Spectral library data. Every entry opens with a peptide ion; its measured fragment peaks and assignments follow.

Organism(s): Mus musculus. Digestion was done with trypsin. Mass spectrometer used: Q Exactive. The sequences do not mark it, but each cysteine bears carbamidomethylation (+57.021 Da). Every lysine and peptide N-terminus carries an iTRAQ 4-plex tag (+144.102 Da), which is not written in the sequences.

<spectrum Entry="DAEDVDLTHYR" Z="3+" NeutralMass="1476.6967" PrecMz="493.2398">
<m_z>575.243 576.289 789.339 475.241 460.216 175.119 338.182 291.215 110.071 689.373 362.252 804.400 170.081 238.124 260.136 328.159 239.114 674.312 136.076 471.305 458.214 331.174 145.108 288.648 358.220 321.155 163.119 573.239 432.221 201.123 301.129 514.767 614.364 124.039 158.092 557.233 465.255 195.088 273.135 570.381 559.262 188.151 303.177 532.261 405.260 187.108 363.695 259.152 246.156 271.137 102.055 402.177 206.093 541.268 378.247 159.076 486.254 402.247 584.353 467.224 382.221 558.282 215.103 332.194 786.383 671.364 655.309 292.178 120.081 460.754 771.329 221.103 217.137 530.305 787.375 187.072 295.133 672.347 646.316 352.197 167.093 440.204 517.312 217.082 788.328 278.175 419.274 445.215 331.149 355.182 207.138 211.119 257.140 215.139 545.268 345.191 361.183 228.182 258.193 443.310</m_z>
<intensity>100 38 35 31 29 28 25 24 21 19 18 18 18 17 15 13 12 11 11 11 11 9 9 8 8 7 7 6 6 6 5 5 5 5 5 4 4 4 4 4 4 4 4 4 3 3 3 3 3 3 3 3 3 3 3 3 3 3 3 3 3 3 2 2 2 2 2 2 2 2 2 2 2 2 2 2 2 2 2 2 2 2 2 2 2 2 2 2 2 2 2 2 2 2 2 2 2 2 2 2</intensity>
<ion>"b4" "y4" "b6" "y3" "b3" "y1" "y2" "" "imm(H)" "y5" "" "y6" "" "y3++" "b1" "" "TH internal" "b5" "imm(Y)" "" "y3-NH3" "b2" "tag ion" "y4++" "" "y2-NH3" "" "" "a3" "" "HY internal" "" "" "" "y1-NH3" "b4-H2O" "" "" "HY-CO internal" "" "y4-NH3" "" "a2" "" "" "DV-CO internal" "" "" "" "" "imm(E)" "THY internal" "" "" "" "" "" "" "" "DLTH internal" "" "y4-H2O" "DV internal" "" "y6-H2O" "y5-H2O" "" "" "" "" "b6-H2O" "TH-H2O internal" "" "" "y6-NH3" "" "" "y5-NH3" "a5" "LTH internal" "" "" "" "" "" "" "" "" "" "" "" "TH-CO internal" "" "LT internal" "" "y5++" "" "" "" ""</ion>
</spectrum>
P(correct): 0.99

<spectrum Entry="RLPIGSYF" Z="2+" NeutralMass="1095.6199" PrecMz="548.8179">
<m_z>136.076 120.081 750.475 740.490 903.553 298.722 768.486 166.086 384.746 375.741 175.119 681.453 370.748 159.092 291.215 341.230 223.108 596.437 557.342 329.149 452.281 110.071 256.177 397.268 145.109 141.102 929.412 169.097 624.431 1000.448 766.349 312.719 390.209 288.203 348.236 443.275 931.548 201.114 531.293 315.214 198.106 738.474 414.295 305.160 428.299 607.404 158.092 183.149 242.181 301.211 227.082 200.111 733.447 607.338 952.529 722.481 619.281 664.426 653.457 723.466 386.299 656.409 475.283 404.298 130.065 530.308 458.307 290.113 272.171 951.539 329.193 287.220 686.359 801.405 283.144 472.288 119.049 800.402 708.300 251.103 232.140 244.177 466.277 163.118 783.382 885.540 284.184 511.347 600.347 494.323 274.152 255.145 369.742 886.531 207.650 571.393 529.310 312.123 749.472 211.144</m_z>
<intensity>100 36 32 30 27 26 26 24 21 20 20 17 16 16 14 14 12 12 11 10 10 10 9 9 8 8 8 8 8 7 7 7 7 6 6 5 5 5 5 5 5 5 5 5 5 4 4 4 4 4 4 4 4 4 3 3 3 3 3 3 3 3 3 3 3 3 3 3 3 3 3 2 2 2 2 2 2 2 2 2 2 2 2 2 2 2 2 2 2 2 2 2 2 2 2 2 2 2 2 2</intensity>
<ion>"imm(Y)" "imm(F)" "b6-H2O" "a6" "a7" "" "b6" "y1" "b6++" "b6-H2O++" "" "b5" "" "" "" "b5++" "SY-CO internal" "a4" "" "y2" "" "" "" "b2-NH3" "tag ion" "" "" "" "b4" "" "" "b4++" "" "" "" "" "b7" "" "" "" "" "" "b2" "" "" "b4-NH3" "" "LP-CO internal" "" "b1" "" "" "" "" "" "" "" "b5-NH3" "a5" "" "a2" "" "" "" "" "" "" "" "" "" "" "" "" "" "" "" "" "" "" "SY internal" "" "" "b7++" "" "" "" "" "b3" "" "b3-NH3" "" "" "" "" "" "" "" "" "" "LP internal"</ion>
</spectrum>
P(correct): 0.99

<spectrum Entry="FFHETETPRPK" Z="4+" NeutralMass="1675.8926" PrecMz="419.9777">
<m_z>110.071 388.267 291.215 274.659 402.246 292.178 145.109 486.784 439.247 102.055 321.214 371.738 349.725 120.081 203.103 288.656 231.098 163.120 641.423 548.311 237.135 624.396 175.119 213.087 185.092 140.071 427.254 542.299 312.701 436.259 551.304 136.076 464.771 438.284 742.471 576.305 264.184 527.342 828.457 353.178 228.182 301.199 394.696 254.161 411.251 871.513 614.342 501.279 212.139 388.195 535.229 195.077 335.150 957.501 642.337 257.140 634.298 477.778 422.255 267.109 167.082 473.285 598.369 339.180 158.081 554.342 939.491 698.443 403.702 370.257 700.364 158.093 112.087 445.220 318.123 497.321 389.233 246.193 520.286 342.129 369.225 285.135 388.732 509.289 113.071 414.250 296.123 459.218 727.407 194.638 696.349 232.140 324.118 725.443 972.564 380.208 695.423 289.213 362.252 311.182</m_z>
<intensity>100 48 47 35 32 26 22 15 15 13 13 12 12 11 10 10 10 10 10 9 9 8 8 7 7 7 7 7 6 6 6 6 6 6 6 6 5 5 5 5 5 5 4 4 4 4 4 4 4 4 4 4 4 3 3 3 3 3 3 3 3 3 3 3 3 3 2 2 2 2 2 2 2 2 2 2 2 2 2 2 2 2 2 2 2 2 2 2 2 2 2 2 2 2 2 2 2 2 2 2</intensity>
<ion>"imm(H)" "y2" "y1" "" "" "b1" "tag ion" "y7++" "b2" "imm(E)" "y4++" "y5++" "" "imm(F)" "ET-CO internal" "b3++" "ET internal" "" "y4" "a3" "" "y4-NH3" "" "ET-H2O internal" "" "" "y6-H2O++" "y8-H2O++" "y4-NH3++" "y6++" "y8++" "" "" "" "y5" "b3" "a1" "y3-NH3" "" "b4++" "" "" "b5-H2O++" "PR internal" "a2" "y6" "" "" "" "" "" "" "" "" "" "FH-CO internal" "" "y7-H2O++" "" "HE internal" "" "" "" "" "" "" "" "" "b5++" "y2-H2O" "" "" "imm(R-NH3)" "" "" "" "" "" "" "" "" "FH internal" "" "" "" "" "" "b6-H2O++" "" "y2++" "" "" "" "y5-NH3" "y7" "" "" "" "" ""</ion>
</spectrum>
P(correct): 0.90